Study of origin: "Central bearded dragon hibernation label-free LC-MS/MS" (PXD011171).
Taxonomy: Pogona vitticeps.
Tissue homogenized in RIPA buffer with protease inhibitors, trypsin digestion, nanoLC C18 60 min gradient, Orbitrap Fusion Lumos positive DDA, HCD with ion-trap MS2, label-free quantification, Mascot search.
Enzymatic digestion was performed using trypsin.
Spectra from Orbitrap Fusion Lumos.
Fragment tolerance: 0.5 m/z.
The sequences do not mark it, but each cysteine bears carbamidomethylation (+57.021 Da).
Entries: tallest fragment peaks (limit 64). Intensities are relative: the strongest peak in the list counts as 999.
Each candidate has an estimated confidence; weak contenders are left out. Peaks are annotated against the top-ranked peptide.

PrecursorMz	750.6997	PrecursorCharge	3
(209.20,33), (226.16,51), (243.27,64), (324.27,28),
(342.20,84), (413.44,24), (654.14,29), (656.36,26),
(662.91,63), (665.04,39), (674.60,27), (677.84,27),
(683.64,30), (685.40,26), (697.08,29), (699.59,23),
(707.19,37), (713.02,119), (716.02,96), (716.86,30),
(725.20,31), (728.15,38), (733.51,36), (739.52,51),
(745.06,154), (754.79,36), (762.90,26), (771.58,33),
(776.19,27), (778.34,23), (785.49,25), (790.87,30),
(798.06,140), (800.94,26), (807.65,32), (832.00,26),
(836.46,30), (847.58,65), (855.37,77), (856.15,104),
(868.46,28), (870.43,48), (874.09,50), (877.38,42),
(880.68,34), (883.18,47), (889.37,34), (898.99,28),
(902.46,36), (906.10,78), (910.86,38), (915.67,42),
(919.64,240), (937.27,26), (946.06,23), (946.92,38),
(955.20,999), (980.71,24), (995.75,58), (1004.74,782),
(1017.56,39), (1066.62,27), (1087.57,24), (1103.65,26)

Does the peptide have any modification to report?
No modification to report.

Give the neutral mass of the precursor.
2249.077 Da, which is the difference m/z − 1.00728 multiplied by 3.

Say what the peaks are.
y8+ (1017.56); y14++ (798.06); y16++ +QD (919.64); y17++ +A (955.20); y18++ +V (1004.74); y19+++ +K (713.02); b2+ +NK (243.27); b3+ +V (342.20); b6+ +AQD (656.36); y5-H2O+ (685.40); b2-NH3+ (226.16); b3-H2O+ (324.27); precursor-H2O+++ (745.06)

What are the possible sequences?
NKVAQDSNAAFSNLSENRER, confident, 99%

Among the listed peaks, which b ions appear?
b2, b3 and b6.

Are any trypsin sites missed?
2, after K2 and R18.

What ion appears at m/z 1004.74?
Ion y18++ is the peak at m/z 1004.74: the last 18 residues (VAQDSNAAFSNLSENRER), charge 2+.

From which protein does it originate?
Myopalladin isoform X1 (MYPN, A0ABM5G0V9), residues 232 to 251.